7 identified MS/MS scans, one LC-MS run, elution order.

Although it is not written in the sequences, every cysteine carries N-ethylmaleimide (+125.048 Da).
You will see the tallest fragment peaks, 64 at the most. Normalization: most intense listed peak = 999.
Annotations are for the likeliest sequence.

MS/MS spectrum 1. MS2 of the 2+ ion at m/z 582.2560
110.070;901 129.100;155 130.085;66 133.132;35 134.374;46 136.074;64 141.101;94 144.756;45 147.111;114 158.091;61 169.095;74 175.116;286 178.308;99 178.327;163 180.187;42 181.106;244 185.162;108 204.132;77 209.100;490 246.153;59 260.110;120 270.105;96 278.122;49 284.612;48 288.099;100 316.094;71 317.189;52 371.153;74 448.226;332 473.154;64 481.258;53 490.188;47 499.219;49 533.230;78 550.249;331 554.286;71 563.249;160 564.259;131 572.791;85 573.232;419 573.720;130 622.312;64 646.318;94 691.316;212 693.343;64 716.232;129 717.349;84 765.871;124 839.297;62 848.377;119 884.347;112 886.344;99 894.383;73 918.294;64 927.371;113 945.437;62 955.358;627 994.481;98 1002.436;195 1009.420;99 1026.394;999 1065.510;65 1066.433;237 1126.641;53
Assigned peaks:
147.111	y1
204.132	y2
533.230	y4
646.318	y5
1009.420	y8
1066.433	y9
270.105	b3
371.153	b4
129.100	y1-H2O
130.085	y1-NH3
550.249	precursor-CH4SO 2+
Candidate peptides:
#1 PGDTM[Oxidation]ICTGK (90%)

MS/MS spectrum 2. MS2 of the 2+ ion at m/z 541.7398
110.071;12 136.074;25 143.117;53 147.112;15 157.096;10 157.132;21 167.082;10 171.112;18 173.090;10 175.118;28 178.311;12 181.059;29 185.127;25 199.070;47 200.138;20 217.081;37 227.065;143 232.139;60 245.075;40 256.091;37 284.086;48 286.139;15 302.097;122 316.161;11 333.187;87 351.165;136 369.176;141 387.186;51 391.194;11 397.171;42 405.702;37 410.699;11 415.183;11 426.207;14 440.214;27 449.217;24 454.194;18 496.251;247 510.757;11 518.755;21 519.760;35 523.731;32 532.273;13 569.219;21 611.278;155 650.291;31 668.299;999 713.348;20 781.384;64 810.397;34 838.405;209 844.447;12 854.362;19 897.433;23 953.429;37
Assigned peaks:
175.118	y1
232.139	y2
333.187	y3
496.251	y4
611.278	y5
668.299	y6
781.384	y7
391.194	y7 2+
838.405	y8
953.429	y9
245.075	b2
302.097	b3
415.183	b4
316.161	y3-NH3
650.291	y6-H2O
410.699	y8-H2O 2+
227.065	b2-H2O
284.086	b3-H2O
397.171	b4-H2O
454.194	b5-H2O
569.219	b6-H2O
217.081	a2
387.186	a4
143.117	GL-CO internal
171.112	GL internal
286.139	N[Deamidated]GL internal
136.074	Imm-Y
Candidate peptides:
#1 EN[Deamidated]GLGDYTGR (99%)

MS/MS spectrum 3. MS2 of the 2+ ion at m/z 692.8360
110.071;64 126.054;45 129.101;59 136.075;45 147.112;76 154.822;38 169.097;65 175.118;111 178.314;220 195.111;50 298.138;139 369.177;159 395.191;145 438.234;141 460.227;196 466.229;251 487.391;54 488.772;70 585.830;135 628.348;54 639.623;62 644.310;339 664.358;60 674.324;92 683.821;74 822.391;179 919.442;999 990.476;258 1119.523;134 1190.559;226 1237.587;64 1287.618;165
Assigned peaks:
175.118	y1
822.391	y7
919.442	y8
460.227	y8 2+
990.476	y9
1119.523	y10
1190.559	y11
1287.618	y12
644.310	y12 2+
195.111	b2
395.191	b4
466.229	b5
438.234	a5
169.097	PA internal
298.138	PAE internal
369.177	PAEA internal
136.075	Imm-Y
Candidate peptides:
#1 PPAEAPPAYGMQR (99%)

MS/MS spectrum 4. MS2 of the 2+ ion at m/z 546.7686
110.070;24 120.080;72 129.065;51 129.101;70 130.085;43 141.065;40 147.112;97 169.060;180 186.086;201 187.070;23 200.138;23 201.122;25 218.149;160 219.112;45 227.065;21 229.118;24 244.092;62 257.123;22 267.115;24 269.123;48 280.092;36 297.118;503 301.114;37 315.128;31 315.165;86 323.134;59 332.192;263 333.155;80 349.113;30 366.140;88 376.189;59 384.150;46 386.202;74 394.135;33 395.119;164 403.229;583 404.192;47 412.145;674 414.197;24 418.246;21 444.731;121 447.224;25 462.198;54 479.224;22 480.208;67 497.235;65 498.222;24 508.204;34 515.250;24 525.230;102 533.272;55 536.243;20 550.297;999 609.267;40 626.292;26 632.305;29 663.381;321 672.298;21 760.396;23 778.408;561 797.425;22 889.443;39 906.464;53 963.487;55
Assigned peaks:
147.112	y1
218.149	y2
332.192	y3
403.229	y4
550.297	y5
663.381	y6
778.408	y7
906.464	y8
963.487	y9
187.070	b2
315.128	b3
129.101	y1-H2O
130.085	y1-NH3
200.138	y2-H2O
201.122	y2-NH3
315.165	y3-NH3
386.202	y4-NH3
533.272	y5-NH3
760.396	y7-H2O
889.443	y8-NH3
444.731	y8-H2O 2+
169.060	b2-H2O
297.118	b3-H2O
412.145	b4-H2O
525.230	b5-H2O
672.298	b6-H2O
186.086	GQ internal
219.112	FA internal
229.118	DL internal
244.092	QD internal
257.123	ANA internal
301.114	GQD internal
333.155	FAN internal
404.192	FANA internal
414.197	GQDL internal
447.224	DLFA internal
120.080	Imm-F
Candidate peptides:
#1 EGQDLFANAK (99%)

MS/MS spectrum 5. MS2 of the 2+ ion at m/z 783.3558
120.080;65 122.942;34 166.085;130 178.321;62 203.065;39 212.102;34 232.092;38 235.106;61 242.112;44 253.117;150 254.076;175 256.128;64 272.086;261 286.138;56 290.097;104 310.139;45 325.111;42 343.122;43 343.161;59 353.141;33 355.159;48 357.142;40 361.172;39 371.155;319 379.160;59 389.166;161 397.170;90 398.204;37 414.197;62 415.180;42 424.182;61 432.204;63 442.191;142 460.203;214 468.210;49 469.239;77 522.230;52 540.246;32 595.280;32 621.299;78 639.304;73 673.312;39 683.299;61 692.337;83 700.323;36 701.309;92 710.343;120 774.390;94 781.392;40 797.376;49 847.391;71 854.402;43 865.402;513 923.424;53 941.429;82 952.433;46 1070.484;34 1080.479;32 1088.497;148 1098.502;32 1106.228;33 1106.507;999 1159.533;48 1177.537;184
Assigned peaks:
166.085	y1
253.117	y2
310.139	y3
397.170	y4
468.210	y5
865.402	y10
952.433	y11
1106.507	y13
1177.537	y14
203.065	b2
290.097	b3
389.166	b4
460.203	b5
701.309	b8
1098.502	b13
235.106	y2-H2O
379.160	y4-H2O
847.391	y10-H2O
1088.497	y13-H2O
1159.533	y14-H2O
272.086	b3-H2O
371.155	b4-H2O
442.191	b5-H2O
683.299	b8-H2O
361.172	a4
432.204	a5
673.312	a8
212.102	PGG internal
232.092	SGS internal
242.112	PGS internal
398.204	PGGSV internal
469.239	PGGSVA internal
120.080	Imm-F
Candidate peptides:
#1 DSSVAPGSPGGSVASGSF (99%)

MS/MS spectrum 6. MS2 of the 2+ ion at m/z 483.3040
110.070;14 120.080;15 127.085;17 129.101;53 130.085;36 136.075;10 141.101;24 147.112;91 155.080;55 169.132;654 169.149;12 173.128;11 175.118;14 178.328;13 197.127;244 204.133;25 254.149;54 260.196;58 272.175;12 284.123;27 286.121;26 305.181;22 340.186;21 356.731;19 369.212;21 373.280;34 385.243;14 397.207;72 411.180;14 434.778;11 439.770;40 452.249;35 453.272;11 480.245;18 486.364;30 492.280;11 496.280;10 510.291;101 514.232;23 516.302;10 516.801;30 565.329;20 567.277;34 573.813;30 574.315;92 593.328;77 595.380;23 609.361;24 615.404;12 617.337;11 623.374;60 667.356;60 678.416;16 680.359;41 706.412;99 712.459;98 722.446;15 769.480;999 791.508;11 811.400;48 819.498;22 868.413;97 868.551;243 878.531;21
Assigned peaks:
147.112	y1
260.196	y2
373.280	y3
486.364	y4
615.404	y5
712.459	y6
356.731	y6 2+
769.480	y7
385.243	y7 2+
868.551	y8
434.778	y8 2+
197.127	b2
254.149	b3
480.245	b5
593.328	b6
706.412	b7
819.498	b8
129.101	y1-H2O
130.085	y1-NH3
169.132	a2
452.249	a5
565.329	a6
678.416	a7
127.085	GP-CO internal
155.080	GP internal
284.123	GPE internal
340.186	PEL internal
397.207	GPEL internal
453.272	PELI internal
Candidate peptides:
#1 PVGPELIIK (99%)

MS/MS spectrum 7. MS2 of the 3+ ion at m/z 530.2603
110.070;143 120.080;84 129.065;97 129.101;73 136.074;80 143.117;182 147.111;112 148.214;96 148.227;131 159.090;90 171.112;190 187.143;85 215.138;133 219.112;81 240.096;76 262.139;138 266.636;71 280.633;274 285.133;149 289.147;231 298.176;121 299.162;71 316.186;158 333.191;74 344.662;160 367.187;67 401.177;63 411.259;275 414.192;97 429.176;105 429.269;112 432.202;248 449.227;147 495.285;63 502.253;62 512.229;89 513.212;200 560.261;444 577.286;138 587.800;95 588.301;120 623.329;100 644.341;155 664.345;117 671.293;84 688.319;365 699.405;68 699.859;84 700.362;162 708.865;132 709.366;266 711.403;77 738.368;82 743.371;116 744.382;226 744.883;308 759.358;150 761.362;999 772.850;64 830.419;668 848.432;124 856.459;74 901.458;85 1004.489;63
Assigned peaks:
147.111	y1
333.191	y2
664.345	y5
367.187	y6 2+
830.419	y7
901.458	y8
285.133	b2
432.202	b3
560.261	b4
280.633	b4 2+
688.319	b5
344.662	b5 2+
759.358	b6
129.101	y1-H2O
414.192	b3-H2O
671.293	b5-NH3
110.070	Imm-H
120.080	Imm-F
159.090	Imm-W
Candidate peptides:
#1 HFFQQAPS[Dehydrated]PSFWK (85%)

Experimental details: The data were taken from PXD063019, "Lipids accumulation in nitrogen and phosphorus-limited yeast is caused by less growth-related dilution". Species listed for the study: Yarrowia lipolytica and Rhodotorula toruloides. The protease used was trypsin. These are HCD spectra.